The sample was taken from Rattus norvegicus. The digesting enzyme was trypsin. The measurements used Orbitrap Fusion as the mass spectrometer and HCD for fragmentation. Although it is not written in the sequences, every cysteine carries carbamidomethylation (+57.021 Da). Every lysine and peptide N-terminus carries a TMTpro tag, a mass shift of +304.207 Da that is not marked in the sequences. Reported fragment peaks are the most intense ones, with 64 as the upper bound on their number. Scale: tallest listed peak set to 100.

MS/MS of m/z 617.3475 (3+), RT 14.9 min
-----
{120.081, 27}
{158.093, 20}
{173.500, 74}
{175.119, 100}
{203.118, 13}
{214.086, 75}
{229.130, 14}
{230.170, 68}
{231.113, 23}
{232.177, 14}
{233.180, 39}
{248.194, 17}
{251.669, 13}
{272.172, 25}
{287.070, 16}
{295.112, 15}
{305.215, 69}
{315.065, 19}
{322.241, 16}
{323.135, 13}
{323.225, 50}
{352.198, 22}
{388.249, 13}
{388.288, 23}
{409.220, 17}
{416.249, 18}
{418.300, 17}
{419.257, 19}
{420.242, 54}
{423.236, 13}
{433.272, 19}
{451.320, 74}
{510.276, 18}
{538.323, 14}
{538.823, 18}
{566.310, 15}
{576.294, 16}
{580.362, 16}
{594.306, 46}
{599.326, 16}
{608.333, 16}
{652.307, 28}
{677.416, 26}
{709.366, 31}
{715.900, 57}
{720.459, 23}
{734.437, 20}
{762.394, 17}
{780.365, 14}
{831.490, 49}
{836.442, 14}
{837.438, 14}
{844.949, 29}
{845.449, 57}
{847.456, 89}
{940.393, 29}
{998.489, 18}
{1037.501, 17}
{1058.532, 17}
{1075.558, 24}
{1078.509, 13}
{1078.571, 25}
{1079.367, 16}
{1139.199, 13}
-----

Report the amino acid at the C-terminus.
That is lysine (K).

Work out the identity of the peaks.
451.32: y1+ +K
580.36: y2+ +E
677.42: y3+ +P
734.44: y4+ +G
831.49: y5+ +P
416.25: y5++
715.90: y11++
420.24: b1+ +D
594.31: b3+ +SS
762.39: b5+ +PA
510.28: b7++ +TR
576.29: b3-H2O+
566.31: a3+
305.22: cleaved tag

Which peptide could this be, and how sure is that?
DSSPATRPGPEK
Assignment confidence: 99%

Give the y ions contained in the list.
y1, y2, y3, y4, y5 and y11.

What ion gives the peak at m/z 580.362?
m/z: 580.362 | Ion: y2+ | Description: the last 2 residues (EK), charge 1+

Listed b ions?
b1, b3, b5 and b7.

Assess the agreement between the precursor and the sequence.
Error in ppm: +0.9 (calculated m/z 617.3470).